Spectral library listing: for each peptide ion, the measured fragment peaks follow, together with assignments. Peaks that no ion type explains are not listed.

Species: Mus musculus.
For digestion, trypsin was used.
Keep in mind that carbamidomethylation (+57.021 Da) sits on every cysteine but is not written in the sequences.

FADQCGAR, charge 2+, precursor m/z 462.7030
101.071	25	immonium Q
120.081	999	immonium F
158.092	31	y1-NH3
175.119	114	y1
191.118	354	a2
219.112	119	b2
244.093	27	int DQ
246.156	20	y2
303.177	90	y3
334.138	27	b3
446.183	21	y4-NH3
574.240	88	y5-NH3
591.266	230	y5
689.266	26	y6-NH3
706.293	488	y6
759.317	16	y7-H2O
760.305	16	y7-NH3
777.330	306	y7
Confidence: high

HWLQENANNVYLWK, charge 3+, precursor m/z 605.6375
101.071	295	immonium Q
110.072	364	immonium H
129.102	819	y1-H2O
130.086	589	y1-NH3
136.076	399	immonium Y
147.113	999	y1
159.091	306	immonium W
296.151	169	a2
324.146	395	b2
333.191	371	y2
419.217	147	b3-H2O
437.231	211	b3
446.275	148	y3
565.287	292	b4
609.341	229	y4
694.329	212	b5
808.373	143	b6
Confidence: high

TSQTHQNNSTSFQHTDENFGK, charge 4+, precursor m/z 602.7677
101.071	347	immonium Q
110.072	853	immonium H
120.081	978	immonium F
129.102	688	y1-H2O
130.086	173	y1-NH3
147.113	415	y1
161.092	999	a2
171.076	111	b2-H2O
186.124	99	y2-H2O
189.087	534	b2
204.134	530	y2
216.097	127	int SQ
239.113	247	int TH
351.203	191	y3
367.172	178	int QTH
465.211	124	y8-H2O^2
474.214	265	y8^2
490.709	102	b9-H2O^2
529.237	145	y9-H2O^2
529.733	200	y9-NH3^2
594.280	263	y5
611.773	159	y10^2
646.291	108	y11-H2O^2
655.290	263	y11^2
655.796	292	y11^2 13C
664.290	159	y17^3
692.299	138	y6-NH3
697.977	105	y18^3
705.817	216	y12^2
709.310	327	y6
740.317	116	y13-H2O^2
749.327	196	y13^2
769.666	114	y20^3
770.003	246	y20^3 13C
810.357	548	y7
918.893	175	y16-NH3^2
929.402	153	y8-H2O
947.417	648	y8
1058.457	134	y9-NH3
1222.545	117	y10
1309.587	103	y11
Confidence: high

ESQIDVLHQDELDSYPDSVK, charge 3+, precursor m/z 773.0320
101.071	586	immonium Q
102.055	185	a1
110.072	372	immonium H
129.102	371	y1-H2O
130.086	133	y1-NH3
136.076	405	immonium Y
147.113	300	y1
189.087	127	a2
199.071	196	b2-H2O
216.098	198	int SQ
251.150	168	int LH
282.108	112	int PDS-H2O
300.117	140	int PDS
327.129	809	b3-H2O
333.213	266	y3
345.140	168	b3
440.211	118	b4-H2O
465.247	131	int DVLH
545.293	999	y5
555.241	112	b5-H2O
766.847	418	y13^2
795.388	396	y7
823.391	126	y14^2
910.414	501	y8
930.437	355	y16^2
986.981	255	y17^2
1023.495	173	y9
1152.538	121	y10
1267.575	187	y11
1276.579	125	b11-H2O
1395.623	149	y12
Confidence: high